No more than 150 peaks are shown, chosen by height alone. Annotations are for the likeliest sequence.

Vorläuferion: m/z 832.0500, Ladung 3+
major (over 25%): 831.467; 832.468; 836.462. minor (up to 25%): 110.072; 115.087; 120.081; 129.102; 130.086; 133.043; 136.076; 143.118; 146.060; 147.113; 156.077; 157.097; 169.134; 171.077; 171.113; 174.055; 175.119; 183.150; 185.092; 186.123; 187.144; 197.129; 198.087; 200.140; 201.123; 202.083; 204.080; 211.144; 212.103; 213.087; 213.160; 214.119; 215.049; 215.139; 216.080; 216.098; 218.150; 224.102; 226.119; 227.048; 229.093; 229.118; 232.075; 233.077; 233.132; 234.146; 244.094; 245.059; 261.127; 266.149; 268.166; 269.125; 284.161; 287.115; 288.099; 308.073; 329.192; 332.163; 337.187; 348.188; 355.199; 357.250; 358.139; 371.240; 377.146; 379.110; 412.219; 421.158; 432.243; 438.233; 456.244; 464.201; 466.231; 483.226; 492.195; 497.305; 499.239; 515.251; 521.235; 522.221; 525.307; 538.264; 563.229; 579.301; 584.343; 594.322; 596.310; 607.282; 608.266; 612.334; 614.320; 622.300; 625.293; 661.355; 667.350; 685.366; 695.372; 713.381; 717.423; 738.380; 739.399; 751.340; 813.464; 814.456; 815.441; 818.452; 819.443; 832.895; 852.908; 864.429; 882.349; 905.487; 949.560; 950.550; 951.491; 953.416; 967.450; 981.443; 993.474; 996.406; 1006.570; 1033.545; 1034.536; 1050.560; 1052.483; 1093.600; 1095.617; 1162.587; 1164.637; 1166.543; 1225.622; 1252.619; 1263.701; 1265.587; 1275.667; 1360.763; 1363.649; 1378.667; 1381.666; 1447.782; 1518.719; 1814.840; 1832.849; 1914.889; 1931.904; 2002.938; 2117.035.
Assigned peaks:
  147.113 y1
  234.146 y2
  348.188 y3
  538.264 y4
  625.293 y5
  738.380 y6
  951.491 y8
  1050.560 y9
  1252.619 y11
  1381.666 y12
  1518.719 y13
  1832.849 y16
  1931.904 y17
  2002.938 y18
  232.075 b2
  379.110 b3
  492.195 b4
  563.229 b5
  129.102 y1-H2O
  130.086 y1-NH3
  521.235 y4-NH3
  607.282 y5-H2O
  608.266 y5-NH3
  819.443 y7-H2O
  1363.649 y12-H2O
  1814.840 y16-H2O
  1914.889 y17-NH3
  993.474 y18-NH3²⁺
  204.080 a2
  464.201 a4
  332.163 internal-M[+15.9949]LA
  421.158 internal-C[+57.0215]M[+15.9949]L
  110.072 Imm-H
  133.043 Imm-C(cam)
  233.077 b2+i
Match: AC[+57.0215]M[+15.9949]LAVENAHESDVNVISW[+3.9949]NSK
Assignment confidence: 90%
Chemical formula: C103H164N30O38S2
Monoisotopic mass: 2493.1264 Da
Precursor error: +0.7 ppm
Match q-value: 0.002
Source protein: Glutamate-rich WD repeat-containing protein 1 (LOC118272606, A0A2H1WZA0)

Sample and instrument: The study's record names Spodoptera frugiperda and Trichoplusia ni. Conditions of this sample: strain: Sf21; material: cells; extract: tryptic peptides, high pH reversed-phase prefractionated; method: MaxQuant Andromeda peak list, HCD FTMS. Proteolytic enzyme: trypsin. Fragment m/z values are singly charged equivalents where a charge could be assigned, and as recorded otherwise.